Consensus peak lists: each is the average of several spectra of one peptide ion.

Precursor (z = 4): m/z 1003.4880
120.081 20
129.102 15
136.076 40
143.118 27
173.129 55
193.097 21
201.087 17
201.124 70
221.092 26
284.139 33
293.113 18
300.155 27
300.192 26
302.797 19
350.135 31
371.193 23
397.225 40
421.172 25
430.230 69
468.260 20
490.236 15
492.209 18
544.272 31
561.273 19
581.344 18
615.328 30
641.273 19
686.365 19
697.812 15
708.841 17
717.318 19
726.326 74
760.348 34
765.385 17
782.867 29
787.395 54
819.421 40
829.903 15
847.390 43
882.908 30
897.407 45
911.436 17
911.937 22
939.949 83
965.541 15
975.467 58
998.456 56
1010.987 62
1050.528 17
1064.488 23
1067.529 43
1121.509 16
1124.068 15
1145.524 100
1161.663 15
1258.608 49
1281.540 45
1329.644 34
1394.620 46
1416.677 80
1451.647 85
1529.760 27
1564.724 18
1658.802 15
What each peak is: 120.08 immonium F, 129.10 y1-H2O, 136.08 immonium Y, 173.13 a2, 193.10 internal GY-CO, 201.09 internal EA, 201.12 b2, 221.09 internal GY, 293.11 internal YE, 300.16 internal GIE, 300.19 b3, 350.14 internal GYE, 371.19 internal GIEA, 421.17 internal AGYE, 430.23 y4, 544.27 y5, 641.27 b11++, 697.81 b12++, 708.84 y13++, 717.32 b13-H2O++, 726.33 b13++, 760.35 y7, 765.39 y14++, 782.87 b14++, 829.90 y15++, 847.39 b15++, 882.91 b16++, 897.41 y8, 911.44 y16++, 911.94 y16++ iso1, 939.95 y17++, 975.47 y18++, 998.46 y9, 1010.99 y19++, 1064.49 b9, 1067.53 y20++, 1121.51 b10, 1124.07 y21++, 1145.52 y10, 1258.61 y11, 1281.54 b11, 1329.64 y12, 1394.62 b12, 1416.68 y13, 1451.65 b13, 1529.76 y14, 1564.72 b14, 1658.80 y15
Candidate: TVVFAYHDMGC(cam)LGIEALLAAGYEISAIFTHTDNPGEK
Conf.: confident
Chemical formula: C180H272N44O56S2 | Calculated mass: 4009.9230 Da | Bond coverage: 26 of 36

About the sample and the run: Species of origin: Escherichia coli. Ions fragmented via HCD.